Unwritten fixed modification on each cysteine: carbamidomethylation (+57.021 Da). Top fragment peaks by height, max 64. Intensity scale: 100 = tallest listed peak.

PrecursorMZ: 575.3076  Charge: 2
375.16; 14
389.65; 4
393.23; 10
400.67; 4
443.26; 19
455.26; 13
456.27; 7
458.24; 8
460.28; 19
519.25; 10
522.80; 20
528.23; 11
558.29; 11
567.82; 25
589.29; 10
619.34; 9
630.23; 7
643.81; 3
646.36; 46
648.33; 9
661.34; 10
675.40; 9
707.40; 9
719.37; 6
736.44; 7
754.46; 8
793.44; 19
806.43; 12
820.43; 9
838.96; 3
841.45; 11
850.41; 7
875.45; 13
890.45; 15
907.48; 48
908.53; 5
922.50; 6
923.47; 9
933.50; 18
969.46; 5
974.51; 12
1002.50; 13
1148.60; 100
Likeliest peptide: ELNFWAK(hib)R
Reliability: 0.90
PTMs: hydroxyisobutyrylation on K7 | Molecular formula: C54H80N14O14 | Precursor mass error: +2.4 ppm | Explained intensity: 27% | Backbone bonds with an ion: 4 of 7 | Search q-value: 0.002 | Protein match: Mitochondrial disaggregase (Clpb, Q60649) | Position in protein: 553-560 | Taxon: Mus musculus | Neutral mass: 1148.601 Da | Order not shown by the fragments: E1-L2, A6-R8
Peak assignments:
y3-NH3 443.26
y3 460.28
y4 646.36
y5 793.44
y6-NH3 890.45
y6 907.48

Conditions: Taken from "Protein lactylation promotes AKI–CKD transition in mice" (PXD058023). Taxon: Mus musculus. Experimental condition: material: kidney. Peptides were generated by digestion with trypsin. The mass spectrometer used for acquisition was timsTOF Pro. Where isotope peaks gave a fragment's charge, it was converted to its singly charged m/z.